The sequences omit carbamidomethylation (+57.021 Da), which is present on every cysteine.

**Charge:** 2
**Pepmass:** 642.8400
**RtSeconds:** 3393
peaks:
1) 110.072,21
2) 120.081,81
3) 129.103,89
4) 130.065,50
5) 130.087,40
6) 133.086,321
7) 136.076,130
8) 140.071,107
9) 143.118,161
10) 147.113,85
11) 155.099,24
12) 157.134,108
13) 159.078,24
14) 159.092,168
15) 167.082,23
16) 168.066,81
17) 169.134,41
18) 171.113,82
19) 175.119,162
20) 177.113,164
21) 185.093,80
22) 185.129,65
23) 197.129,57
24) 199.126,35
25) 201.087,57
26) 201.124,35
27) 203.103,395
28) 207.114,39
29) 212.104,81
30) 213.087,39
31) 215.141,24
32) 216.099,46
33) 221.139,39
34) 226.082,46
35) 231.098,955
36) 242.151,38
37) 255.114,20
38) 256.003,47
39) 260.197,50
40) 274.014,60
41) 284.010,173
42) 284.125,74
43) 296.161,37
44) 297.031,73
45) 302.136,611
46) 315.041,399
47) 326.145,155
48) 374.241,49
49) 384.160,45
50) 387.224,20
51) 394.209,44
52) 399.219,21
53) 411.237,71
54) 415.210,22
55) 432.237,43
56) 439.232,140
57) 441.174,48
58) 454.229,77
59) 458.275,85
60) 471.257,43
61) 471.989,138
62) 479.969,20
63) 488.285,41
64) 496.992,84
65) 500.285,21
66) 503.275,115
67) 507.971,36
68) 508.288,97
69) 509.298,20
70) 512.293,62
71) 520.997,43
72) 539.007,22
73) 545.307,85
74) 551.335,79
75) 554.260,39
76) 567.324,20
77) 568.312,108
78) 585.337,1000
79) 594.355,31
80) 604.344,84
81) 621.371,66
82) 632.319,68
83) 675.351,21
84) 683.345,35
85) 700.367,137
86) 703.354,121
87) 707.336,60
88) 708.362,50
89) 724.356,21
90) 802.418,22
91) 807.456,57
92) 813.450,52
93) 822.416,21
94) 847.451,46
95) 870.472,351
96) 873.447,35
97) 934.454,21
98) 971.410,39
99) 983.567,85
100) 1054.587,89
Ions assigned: {"147.113": "y1", "260.197": "y2", "374.241": "y3", "488.285": "y4", "585.337": "y5", "700.367": "y6", "813.450": "y7", "870.472": "y8", "1054.587": "y10", "231.098": "b2", "302.136": "b3", "129.103": "y1-18", "130.087": "y1-17", "471.257": "y4-17", "568.312": "y5-17", "683.345": "y6-17", "213.087": "b2-18", "284.125": "b3-18", "454.229": "b5-18", "203.103": "a2", "143.118": "int LG-28", "157.134": "int AL-28", "171.113": "int LG", "185.129": "int AL", "201.087": "int EA", "212.104": "int PN", "242.151": "int ALG", "326.145": "int PNN", "439.232": "int PNNI", "441.174": "int DPNN"}
Likeliest peptide: TEALGIDPNNIK, 0.99
Chemical formula: C55H93N15O20
Calculated mass: 1283.6721 Da
Mass error: -5.2 ppm
Intensity explained: 53%
Bonds covered: 10 of 11
Source protein: DnaJ homolog subfamily C member 7 (DNAJC7, Q99615)
Protein positions: 280-291
Neutral mass: 1283.665 Da
Residues whose order the peaks leave open: T1-E2

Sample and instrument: Organism of origin: Homo sapiens. The experiment used HCD for fragmentation.